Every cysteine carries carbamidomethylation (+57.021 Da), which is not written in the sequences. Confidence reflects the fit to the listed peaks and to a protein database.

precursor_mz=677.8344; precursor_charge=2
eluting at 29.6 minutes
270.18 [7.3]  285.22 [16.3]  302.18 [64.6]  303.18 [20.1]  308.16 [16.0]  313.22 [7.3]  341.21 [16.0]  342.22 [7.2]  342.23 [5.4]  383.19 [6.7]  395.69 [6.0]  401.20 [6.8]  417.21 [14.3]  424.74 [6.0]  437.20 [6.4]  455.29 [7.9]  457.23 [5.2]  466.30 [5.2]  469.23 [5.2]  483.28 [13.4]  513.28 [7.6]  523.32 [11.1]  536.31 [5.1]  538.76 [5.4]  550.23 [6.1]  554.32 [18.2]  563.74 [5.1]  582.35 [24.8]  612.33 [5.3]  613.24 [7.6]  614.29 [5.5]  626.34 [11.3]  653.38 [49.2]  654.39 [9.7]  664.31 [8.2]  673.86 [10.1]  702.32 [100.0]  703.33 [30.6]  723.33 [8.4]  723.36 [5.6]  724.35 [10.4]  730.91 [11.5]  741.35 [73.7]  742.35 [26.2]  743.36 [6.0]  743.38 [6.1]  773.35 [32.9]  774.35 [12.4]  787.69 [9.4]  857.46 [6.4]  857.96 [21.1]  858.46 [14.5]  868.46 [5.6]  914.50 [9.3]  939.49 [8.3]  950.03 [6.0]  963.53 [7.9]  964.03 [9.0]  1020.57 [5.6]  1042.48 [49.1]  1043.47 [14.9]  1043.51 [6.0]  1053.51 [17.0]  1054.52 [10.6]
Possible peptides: {"AAAVPTAAPTSDPW": 0.90}
Elemental formula: C61H91N15O20
Calculated monoisotopic mass: 1353.6565 Da
Precursor mass error: -1.6 ppm
Share of listed intensity explained: 51%
Bond coverage: 5 of 13
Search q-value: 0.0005
Protein match: Epsin-1 (EPN1, Q9Y6I3)
Residues: 283-296
Species: Homo sapiens
Peptide ends: one end was not made by the enzyme
Assigned peaks:
285.22 a4
302.18 y2
313.22 b4
417.21 y3
483.28 a6
554.32 a7
582.35 b7
653.38 b8
654.39 b8 isotope
702.32 y6
703.33 y6 isotope
773.35 y7
774.35 y7 isotope
1042.48 y10
1043.47 y10 isotope
1053.51 b12
1054.52 b12 isotope

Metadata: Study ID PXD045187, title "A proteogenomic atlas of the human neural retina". Species sampled: Homo sapiens. Sample details: material: neural retina; clinical group: healthy (no visual impairment). Digestion of the proteins employed chymotrypsin. Instrument of acquisition: timsTOF Pro 2. Fragment masses are of low resolution, good to about 0.5 m/z.